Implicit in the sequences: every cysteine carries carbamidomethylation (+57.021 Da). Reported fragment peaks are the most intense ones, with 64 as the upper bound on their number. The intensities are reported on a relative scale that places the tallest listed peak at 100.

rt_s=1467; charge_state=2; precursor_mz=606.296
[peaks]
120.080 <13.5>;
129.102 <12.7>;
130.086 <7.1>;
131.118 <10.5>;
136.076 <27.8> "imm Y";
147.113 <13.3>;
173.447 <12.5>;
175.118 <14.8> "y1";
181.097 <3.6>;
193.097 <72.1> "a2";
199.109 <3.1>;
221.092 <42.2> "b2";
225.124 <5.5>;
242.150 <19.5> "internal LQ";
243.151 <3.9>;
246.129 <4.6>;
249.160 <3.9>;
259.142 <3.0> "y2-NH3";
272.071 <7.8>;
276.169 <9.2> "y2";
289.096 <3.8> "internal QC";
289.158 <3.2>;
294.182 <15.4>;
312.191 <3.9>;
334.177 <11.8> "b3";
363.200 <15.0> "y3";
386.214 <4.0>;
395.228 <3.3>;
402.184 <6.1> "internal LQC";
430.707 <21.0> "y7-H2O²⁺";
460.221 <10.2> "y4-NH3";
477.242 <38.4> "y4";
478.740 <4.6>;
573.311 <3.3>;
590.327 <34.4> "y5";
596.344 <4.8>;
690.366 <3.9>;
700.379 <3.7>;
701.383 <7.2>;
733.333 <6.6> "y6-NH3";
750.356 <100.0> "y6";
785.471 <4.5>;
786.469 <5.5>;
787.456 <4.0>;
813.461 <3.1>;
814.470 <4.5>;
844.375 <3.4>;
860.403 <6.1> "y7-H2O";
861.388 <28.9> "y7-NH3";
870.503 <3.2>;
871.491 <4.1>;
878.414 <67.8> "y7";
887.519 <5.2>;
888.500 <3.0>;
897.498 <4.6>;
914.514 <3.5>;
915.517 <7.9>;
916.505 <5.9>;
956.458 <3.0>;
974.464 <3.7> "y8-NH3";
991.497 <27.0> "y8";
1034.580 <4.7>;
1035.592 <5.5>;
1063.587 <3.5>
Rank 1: GYLQCINSTR
Assignment confidence: almost certain
Alternatives: nothing close
Mods: only the fixed ones | Chemical formula: C50H82N16O17S | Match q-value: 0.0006 | Source protein: Glucose-1-phosphate adenylyltransferase, GlgD subunit (glgD, D5RDM0) | Location: 236-245 | Taxon: Fusobacterium nucleatum | Measured neutral mass: 1210.577 Da

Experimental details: Origin (species): Fusobacterium nucleatum subsp. nucleatum ATCC 23726. Sample details: strain: ATCC 23726. The digest was prepared with trypsin. Recorded with HCD fragmentation (instrument: Orbitrap Fusion).